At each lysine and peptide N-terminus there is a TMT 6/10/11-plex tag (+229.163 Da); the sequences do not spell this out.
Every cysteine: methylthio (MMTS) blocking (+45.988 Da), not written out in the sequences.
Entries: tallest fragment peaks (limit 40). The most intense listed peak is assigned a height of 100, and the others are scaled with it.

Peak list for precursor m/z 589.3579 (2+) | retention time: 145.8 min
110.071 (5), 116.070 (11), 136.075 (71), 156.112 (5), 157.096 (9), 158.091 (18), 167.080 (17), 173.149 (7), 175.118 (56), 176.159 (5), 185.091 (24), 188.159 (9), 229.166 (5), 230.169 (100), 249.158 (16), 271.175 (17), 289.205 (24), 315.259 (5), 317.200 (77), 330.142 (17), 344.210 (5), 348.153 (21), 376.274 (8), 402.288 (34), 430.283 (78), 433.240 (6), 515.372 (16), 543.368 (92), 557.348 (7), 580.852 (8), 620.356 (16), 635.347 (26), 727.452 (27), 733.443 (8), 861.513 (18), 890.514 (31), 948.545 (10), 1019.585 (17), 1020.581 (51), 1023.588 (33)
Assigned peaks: immonium Y 136.08, internal-PS-CO 157.10, y1-NH3 158.09, internal-PS-H2O 167.08, y1 175.12, internal-PS 185.09, intact tag 230.17, y2-NH3 271.18, a1 289.21, b1 317.20, internal-PSY-H2O 330.14, internal-PSY 348.15, a2 402.29, b2 430.28, a3 515.37, b3 543.37, y5 635.35, b5 727.45, y7 861.51, b6 890.51
Interpretation: SLIPSYIR
Confidence: confident
Other contenders: -
Mods: only the fixed ones
Elemental formula: C52[13C]4H93N12[15N]O14
Share of listed intensity explained: 76%
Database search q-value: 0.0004
Neutral mass: 1176.701 Da

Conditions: Species in the dataset: Mus musculus and Rattus norvegicus. Proteolysis was carried out with trypsin. Run on Q Exactive HF.